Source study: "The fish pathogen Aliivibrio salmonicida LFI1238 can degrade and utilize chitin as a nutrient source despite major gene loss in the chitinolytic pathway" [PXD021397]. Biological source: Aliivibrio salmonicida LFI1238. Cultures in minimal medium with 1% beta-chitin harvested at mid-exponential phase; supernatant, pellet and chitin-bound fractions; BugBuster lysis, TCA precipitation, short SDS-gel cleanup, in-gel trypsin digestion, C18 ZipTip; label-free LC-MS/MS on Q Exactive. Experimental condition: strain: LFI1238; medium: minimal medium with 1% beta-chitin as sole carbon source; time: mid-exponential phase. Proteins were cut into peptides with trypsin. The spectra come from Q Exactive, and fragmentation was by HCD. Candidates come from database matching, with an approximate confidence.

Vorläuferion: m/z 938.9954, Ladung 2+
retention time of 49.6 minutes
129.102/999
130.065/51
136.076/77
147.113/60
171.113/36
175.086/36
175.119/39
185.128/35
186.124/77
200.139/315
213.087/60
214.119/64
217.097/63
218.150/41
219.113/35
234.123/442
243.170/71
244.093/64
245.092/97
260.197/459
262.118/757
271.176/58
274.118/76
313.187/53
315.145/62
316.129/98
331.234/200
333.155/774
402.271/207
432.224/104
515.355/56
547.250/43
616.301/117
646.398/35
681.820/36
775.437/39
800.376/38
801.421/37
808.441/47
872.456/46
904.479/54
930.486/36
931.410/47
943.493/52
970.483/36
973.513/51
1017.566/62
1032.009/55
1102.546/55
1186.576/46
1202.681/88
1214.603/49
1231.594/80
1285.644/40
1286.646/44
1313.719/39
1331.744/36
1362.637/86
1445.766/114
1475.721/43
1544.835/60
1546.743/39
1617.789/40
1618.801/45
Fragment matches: {"260.197": "y2 +KL", "331.234": "y3 +A", "402.271": "y4 +A", "515.355": "y5 +I", "646.398": "y6 +M", "775.437": "y7 +E", "904.479": "y8 +E", "1017.566": "y9 +L", "1202.681": "y11 +GK", "1445.766": "y13 +DQ", "1544.835": "y14 +V", "808.441": "y15²⁺ +A", "262.118": "b2 +NF", "333.155": "b3 +A", "432.224": "b4 +V", "547.250": "b5 +D", "973.513": "b9", "1102.546": "b10 +E", "1231.594": "b11 +E", "616.301": "b11²⁺", "1362.637": "b12 +M", "681.820": "b12²⁺", "1475.721": "b13 +I", "1546.743": "b14 +A", "1617.789": "b15 +A", "243.170": "y2-NH3", "1313.719": "y12-NH3", "245.092": "b2-NH3", "315.145": "b3-H2O", "316.129": "b3-NH3", "234.123": "a2", "930.486": "precursor-NH3²⁺", "171.113": "internal AV", "185.128": "internal IA", "186.124": "internal GK", "200.139": "internal AK", "219.113": "internal FA", "244.093": "internal DQ", "271.176": "internal AAK", "1618.801": "b15 M+1"}
Possible peptides:
* NFAVDQGKLEEMIAAKL, 0.99
Elemental formula: C83H137N21O26S | Theoretical neutral mass: 1875.9764 Da | Mass error: -0.1 ppm | Share of listed intensity explained: 71% | Bond coverage: 13 of 16 | Organism: Aliivibrio salmonicida | Precursor neutral mass: 1875.976 Da | Order not fixed by the main ion series: N1-F2, G7-K8, K16-L17